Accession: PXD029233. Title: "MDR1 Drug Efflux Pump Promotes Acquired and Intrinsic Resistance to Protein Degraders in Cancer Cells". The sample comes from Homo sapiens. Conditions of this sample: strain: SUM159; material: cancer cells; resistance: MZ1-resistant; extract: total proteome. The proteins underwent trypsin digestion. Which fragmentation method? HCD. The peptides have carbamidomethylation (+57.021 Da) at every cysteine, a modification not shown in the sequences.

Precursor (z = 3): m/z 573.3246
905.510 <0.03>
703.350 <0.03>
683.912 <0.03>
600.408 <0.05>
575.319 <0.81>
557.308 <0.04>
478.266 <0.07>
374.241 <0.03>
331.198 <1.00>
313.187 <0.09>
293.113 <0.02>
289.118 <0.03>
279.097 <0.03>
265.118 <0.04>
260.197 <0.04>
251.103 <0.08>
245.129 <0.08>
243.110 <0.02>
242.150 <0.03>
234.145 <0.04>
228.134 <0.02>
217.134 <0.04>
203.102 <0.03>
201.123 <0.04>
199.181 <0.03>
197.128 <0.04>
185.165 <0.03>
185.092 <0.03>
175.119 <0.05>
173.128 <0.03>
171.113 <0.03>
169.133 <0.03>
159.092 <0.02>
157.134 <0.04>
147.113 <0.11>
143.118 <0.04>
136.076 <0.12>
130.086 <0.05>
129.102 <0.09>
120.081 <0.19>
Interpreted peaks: 120.081 is imm. F, 129.102 is y1-H2O, 130.086 is y1-NH3, 147.113 is y1, 260.197 is y2, 374.241 is y4, 600.408 is y6, 703.350 is b6
First choice: GRVNFETNTVLLGGLK - highly likely
PTMs: none
Molecular formula: C76H128N22O23
Calculated mass: 1716.9523 Da
Precursor error: -0.2 ppm
Intensity explained: 16%
From protein: Glutamine--fructose-6-phosphate aminotransferase [isomerizing] 2 (GFPT2, O94808)
Residues: 343-358
Taxon: Homo sapiens
Precursor neutral mass: 1716.952 Da